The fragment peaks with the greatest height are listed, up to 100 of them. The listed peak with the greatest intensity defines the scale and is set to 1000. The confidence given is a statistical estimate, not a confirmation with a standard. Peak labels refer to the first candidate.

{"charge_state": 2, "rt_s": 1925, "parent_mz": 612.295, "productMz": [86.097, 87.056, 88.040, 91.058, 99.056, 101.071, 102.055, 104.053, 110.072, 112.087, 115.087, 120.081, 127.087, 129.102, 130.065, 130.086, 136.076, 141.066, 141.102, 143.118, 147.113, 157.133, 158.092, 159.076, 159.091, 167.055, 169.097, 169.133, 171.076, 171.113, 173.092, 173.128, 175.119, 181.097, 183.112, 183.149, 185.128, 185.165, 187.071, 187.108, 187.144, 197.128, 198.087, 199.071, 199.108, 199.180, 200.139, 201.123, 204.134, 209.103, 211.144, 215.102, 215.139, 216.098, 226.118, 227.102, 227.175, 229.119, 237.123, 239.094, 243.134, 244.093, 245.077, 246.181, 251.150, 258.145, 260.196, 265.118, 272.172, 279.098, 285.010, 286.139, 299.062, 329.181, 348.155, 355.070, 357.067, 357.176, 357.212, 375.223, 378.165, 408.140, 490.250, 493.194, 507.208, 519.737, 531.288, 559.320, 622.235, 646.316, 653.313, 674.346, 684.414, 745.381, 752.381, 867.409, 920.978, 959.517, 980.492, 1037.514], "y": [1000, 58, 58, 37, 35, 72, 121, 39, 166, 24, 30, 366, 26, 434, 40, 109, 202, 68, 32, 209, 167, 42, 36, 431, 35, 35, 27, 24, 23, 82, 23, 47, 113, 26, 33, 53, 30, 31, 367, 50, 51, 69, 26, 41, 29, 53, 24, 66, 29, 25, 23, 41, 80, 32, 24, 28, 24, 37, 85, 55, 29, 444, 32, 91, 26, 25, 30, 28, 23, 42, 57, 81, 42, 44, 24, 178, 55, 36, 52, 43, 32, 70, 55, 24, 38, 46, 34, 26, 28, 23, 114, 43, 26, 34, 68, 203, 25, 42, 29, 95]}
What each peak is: 147.113 y1; 246.181 y2; 375.223 y3; 490.250 y4; 653.313 y5; 752.381 y6; 867.409 y7; 980.492 y8; 1037.514 y9; 187.071 b2; 244.093 b3; 357.176 b4; 129.102 y1-H2O; 130.086 y1-NH3; 357.212 y3-H2O; 88.040 a1; 159.076 a2; 216.098 a3; 329.181 a4; 143.118 int GL-CO; 171.113 int GL; 187.108 int DV-CO; 201.123 int LD-CO; 215.102 int DV; 229.119 int LD; 245.077 int DQ[Deamidated]; 279.098 int YD; 286.139 int GLD; 378.165 int DVY; 408.140 int YDQ[Deamidated]; 493.194 int DVYD; 507.208 int VYDQ[Deamidated]; 86.097 imm L/I; 136.076 imm Y
Assignment: DAGLDVYDQ[Deamidated]VK (very strong)
Modified residues: deamidation on Q9; Elemental formula: C53H82N12O21; Share of listed intensity explained: 60%; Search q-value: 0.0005; Protein: GGGtGRT protein (RIL182_01792, C7GFG3)

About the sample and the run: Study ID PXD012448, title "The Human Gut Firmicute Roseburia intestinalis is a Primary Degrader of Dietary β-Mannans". The sample originates from Roseburia intestinalis L1-82. Conditions of this sample: strain: L1-82; genome: PRJNA30005; medium: YCFA with 0.5% glucose; time: mid-exponential phase. Proteins were proteolysed with trypsin. For these measurements the instrument was Q Exactive and fragmentation was done by HCD.